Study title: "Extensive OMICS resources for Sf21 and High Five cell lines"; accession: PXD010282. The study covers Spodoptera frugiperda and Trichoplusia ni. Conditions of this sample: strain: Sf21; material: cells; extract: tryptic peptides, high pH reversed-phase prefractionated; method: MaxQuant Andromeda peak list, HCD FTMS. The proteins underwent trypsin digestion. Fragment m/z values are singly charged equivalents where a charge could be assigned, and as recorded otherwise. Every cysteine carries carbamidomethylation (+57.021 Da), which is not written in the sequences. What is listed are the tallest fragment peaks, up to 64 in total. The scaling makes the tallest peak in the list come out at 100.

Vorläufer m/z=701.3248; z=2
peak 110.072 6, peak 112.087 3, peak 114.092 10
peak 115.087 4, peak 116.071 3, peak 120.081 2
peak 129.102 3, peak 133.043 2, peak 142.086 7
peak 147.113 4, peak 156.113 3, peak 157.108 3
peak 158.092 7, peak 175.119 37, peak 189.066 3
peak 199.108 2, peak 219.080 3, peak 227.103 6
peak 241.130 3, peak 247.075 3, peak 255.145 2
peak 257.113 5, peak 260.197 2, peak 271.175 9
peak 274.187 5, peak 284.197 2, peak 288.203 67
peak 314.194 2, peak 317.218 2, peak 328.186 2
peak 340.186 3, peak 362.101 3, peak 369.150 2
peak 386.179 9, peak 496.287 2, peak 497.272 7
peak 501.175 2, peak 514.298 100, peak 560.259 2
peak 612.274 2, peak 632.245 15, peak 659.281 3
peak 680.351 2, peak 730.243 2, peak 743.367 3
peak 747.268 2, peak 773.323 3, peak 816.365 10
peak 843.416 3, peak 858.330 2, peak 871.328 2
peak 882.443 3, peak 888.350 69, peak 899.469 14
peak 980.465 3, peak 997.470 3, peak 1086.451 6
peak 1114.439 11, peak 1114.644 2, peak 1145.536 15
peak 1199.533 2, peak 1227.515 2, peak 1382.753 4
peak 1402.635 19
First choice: [Acetyl]-VDMDRNDPELR (99%)
Modified residues: acetylation on the N-terminus
Elemental formula: C56H92N18O22S
Calculated monoisotopic mass: 1400.6354 Da
Mass error: -0.3 ppm
Cleavages seen: 8 of 10
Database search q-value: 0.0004
Measured neutral mass: 1400.635 Da
Fragment annotation: 112.087 [immonium R-NH3], 114.092 [a1], 142.086 [b1], 157.108 [y1-H2O], 158.092 [y1-NH3], 175.119 [y1], 199.108 [int(PE-CO)], 219.080 [int(DM-CO)], 227.103 [int(PE)], 247.075 [int(DM)], 257.113 [b2], 271.175 [y2-NH3], 288.203 [y2], 340.186 [int(PEL)], 362.101 [int(DMD)], 386.179 [int(DRN)], 496.287 [y4-H2O], 497.272 [y4-NH3], 514.298 [y4], 659.281 [b5], 743.367 [y6], 773.323 [b6], 871.328 [b7-NH3], 882.443 [y7-NH3], 888.350 [b7], 899.469 [y7], 997.470 [y8-NH3], 1086.451 [a9], 1114.439 [b9], 1145.536 [y9]